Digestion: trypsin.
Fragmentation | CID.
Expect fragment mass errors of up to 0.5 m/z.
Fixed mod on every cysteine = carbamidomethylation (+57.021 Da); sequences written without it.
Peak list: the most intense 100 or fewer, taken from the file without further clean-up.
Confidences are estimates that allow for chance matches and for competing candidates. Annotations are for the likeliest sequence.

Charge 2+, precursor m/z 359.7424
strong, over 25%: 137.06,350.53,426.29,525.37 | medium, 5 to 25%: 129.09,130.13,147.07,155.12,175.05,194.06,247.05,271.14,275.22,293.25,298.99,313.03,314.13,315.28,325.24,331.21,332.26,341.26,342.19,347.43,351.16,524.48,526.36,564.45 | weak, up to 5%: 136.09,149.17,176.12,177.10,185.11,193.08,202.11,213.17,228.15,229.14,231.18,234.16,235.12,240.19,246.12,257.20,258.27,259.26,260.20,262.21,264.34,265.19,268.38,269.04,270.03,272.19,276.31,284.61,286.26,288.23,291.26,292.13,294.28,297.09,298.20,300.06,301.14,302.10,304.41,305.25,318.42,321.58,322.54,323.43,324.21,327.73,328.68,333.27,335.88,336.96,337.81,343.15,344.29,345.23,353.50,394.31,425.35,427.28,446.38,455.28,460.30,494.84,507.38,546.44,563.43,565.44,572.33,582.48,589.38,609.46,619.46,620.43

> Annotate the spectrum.
155.12 y1 +K[Label:13C(6)15N(2)]; 325.24 y3 +IG; 426.29 y4 +T; 525.37 y5 +V; 194.06 b2 +K[Label:13C(6)15N(2)]G; 293.25 b3 +V; 394.31 b4 +T; 564.45 b6 +IG; 137.06 y1-18; 177.10 b2-17; 275.22 b3-18; 265.19 a3; 350.53 precursor-18^2; 427.28 y4 13C; 526.36 y5 13C

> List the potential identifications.
1) K[Label:13C(6)15N(2)]GVTIGK[Label:13C(6)15N(2)] - 95%

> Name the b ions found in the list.
b2, b3, b4 and b6.

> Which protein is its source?
Competence protein ComGE (NWMN_1444, A0A0H3KGQ0), residues 66 to 72.